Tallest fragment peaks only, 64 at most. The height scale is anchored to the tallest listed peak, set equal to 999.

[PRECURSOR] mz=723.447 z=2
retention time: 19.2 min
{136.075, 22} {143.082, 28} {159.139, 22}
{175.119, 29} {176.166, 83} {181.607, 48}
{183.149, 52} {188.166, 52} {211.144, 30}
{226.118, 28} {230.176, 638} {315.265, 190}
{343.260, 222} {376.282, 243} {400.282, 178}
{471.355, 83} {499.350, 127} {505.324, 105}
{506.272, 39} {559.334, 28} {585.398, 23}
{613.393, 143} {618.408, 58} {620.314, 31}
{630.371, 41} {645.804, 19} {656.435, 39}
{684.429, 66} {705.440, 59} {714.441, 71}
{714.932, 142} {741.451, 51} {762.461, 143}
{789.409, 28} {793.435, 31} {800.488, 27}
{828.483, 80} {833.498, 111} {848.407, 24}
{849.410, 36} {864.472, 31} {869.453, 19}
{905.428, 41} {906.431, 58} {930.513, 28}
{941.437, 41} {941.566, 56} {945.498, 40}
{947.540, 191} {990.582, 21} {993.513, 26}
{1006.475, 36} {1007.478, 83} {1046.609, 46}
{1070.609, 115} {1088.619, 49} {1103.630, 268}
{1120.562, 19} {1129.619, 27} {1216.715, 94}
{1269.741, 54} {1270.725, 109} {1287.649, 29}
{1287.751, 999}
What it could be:
- (+229.16)-IGVNAGSLEK(+229.16) [0.99]
Modifications: a TMT 6/10/11-plex tag on the N-terminus and a TMT 6/10/11-plex tag on K10
Calculated mass: 1444.8655 Da
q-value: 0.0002
Source protein: 4-hydroxy-3-methylbut-2-en-1-yl diphosphate synthase (flavodoxin) (ispG, P62622)
Protein's organism: Escherichia coli
Residues the ladder does not order: none
Peak labels:
{136.075, 22} [?] {143.082, 28} [?] {159.139, 22} [?]
{175.119, 29} [?] {176.166, 83} [?] {181.607, 48} [?]
{183.149, 52} [?] {188.166, 52} [?] {211.144, 30} [?]
{226.118, 28} [?] {230.176, 638} [?] {315.265, 190} [a1]
{343.260, 222} [b1] {376.282, 243} [y1] {400.282, 178} [b2]
{471.355, 83} [a3] {499.350, 127} [b3] {505.324, 105} [y2]
{506.272, 39} [?] {559.334, 28} [?] {585.398, 23} [a4]
{613.393, 143} [b4] {618.408, 58} [y3] {620.314, 31} [?]
{630.371, 41} [?] {645.804, 19} [?] {656.435, 39} [a5]
{684.429, 66} [b5] {705.440, 59} [y4] {714.441, 71} [prec-H2O^2]
{714.932, 142} [prec-NH3^2] {741.451, 51} [b6] {762.461, 143} [y5]
{789.409, 28} [?] {793.435, 31} [?] {800.488, 27} [a7]
{828.483, 80} [b7] {833.498, 111} [y6] {848.407, 24} [?]
{849.410, 36} [?] {864.472, 31} [?] {869.453, 19} [?]
{905.428, 41} [?] {906.431, 58} [?] {930.513, 28} [y7-NH3]
{941.437, 41} [?] {941.566, 56} [b8] {945.498, 40} [?]
{947.540, 191} [y7] {990.582, 21} [?] {993.513, 26} [?]
{1006.475, 36} [?] {1007.478, 83} [?] {1046.609, 46} [y8]
{1070.609, 115} [b9] {1088.619, 49} [?] {1103.630, 268} [y9]
{1120.562, 19} [?] {1129.619, 27} [?] {1216.715, 94} [?]
{1269.741, 54} [?] {1270.725, 109} [?] {1287.649, 29} [?]
{1287.751, 999} [?]

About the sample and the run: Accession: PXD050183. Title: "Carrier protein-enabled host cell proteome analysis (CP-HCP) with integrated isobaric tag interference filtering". Sample species: Escherichia coli. The study tests how a high-abundance recombinant protein (BSA) interferes with quantification of E. coli host cell proteins in TMT-multiplexed carrier-proteome experiments. It compares MS2 and MS3 (SPS with real-time search) acquisition methods and introduces an interference detection channel to flag co-isolation and co-fragmentation. Experimental condition: strain: DH5-alpha; material: cell lysate digest; medium: LB broth. Cleaved with trypsin. The peptide ions were fragmented by HCD; the mass spectrometer was Orbitrap Fusion.